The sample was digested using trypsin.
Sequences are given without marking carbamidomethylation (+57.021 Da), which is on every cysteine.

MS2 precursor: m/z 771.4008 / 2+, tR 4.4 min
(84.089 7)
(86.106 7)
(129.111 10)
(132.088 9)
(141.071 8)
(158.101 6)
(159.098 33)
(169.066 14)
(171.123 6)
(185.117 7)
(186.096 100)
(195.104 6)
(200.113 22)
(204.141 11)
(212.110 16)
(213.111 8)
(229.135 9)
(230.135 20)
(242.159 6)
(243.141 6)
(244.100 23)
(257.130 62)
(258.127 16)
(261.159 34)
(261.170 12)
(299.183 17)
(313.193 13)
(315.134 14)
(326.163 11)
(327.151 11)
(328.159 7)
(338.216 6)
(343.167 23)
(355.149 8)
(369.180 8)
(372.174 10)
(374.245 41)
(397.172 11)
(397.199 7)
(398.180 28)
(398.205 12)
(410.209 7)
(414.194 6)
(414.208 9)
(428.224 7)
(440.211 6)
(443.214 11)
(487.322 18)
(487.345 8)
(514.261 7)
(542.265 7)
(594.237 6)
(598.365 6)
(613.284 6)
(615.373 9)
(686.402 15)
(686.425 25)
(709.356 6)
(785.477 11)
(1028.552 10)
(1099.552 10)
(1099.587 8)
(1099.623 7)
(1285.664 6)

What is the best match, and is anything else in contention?
1. ANAWANEVAQILGGK | near certain, 99%

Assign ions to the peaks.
{"b2-NH3": 169.066, "b2": 186.096, "y2": 204.141, "a3": 229.135, "b3": 257.130, "y3": 261.159, "int(AQI)": 313.193, "int(ANE)": 315.134, "int(NEV)": 343.167, "int(NAW)": 372.174, "y4": 374.245, "int(ANEV)": 414.208, "int(EVAQ)": 428.224, "b4": 443.214, "y5": 487.322, "b5": 514.261, "y6-NH3": 598.365, "y6": 615.373, "y7": 686.425, "y8": 785.477, "y10": 1028.552, "y11": 1099.623, "y12": 1285.664}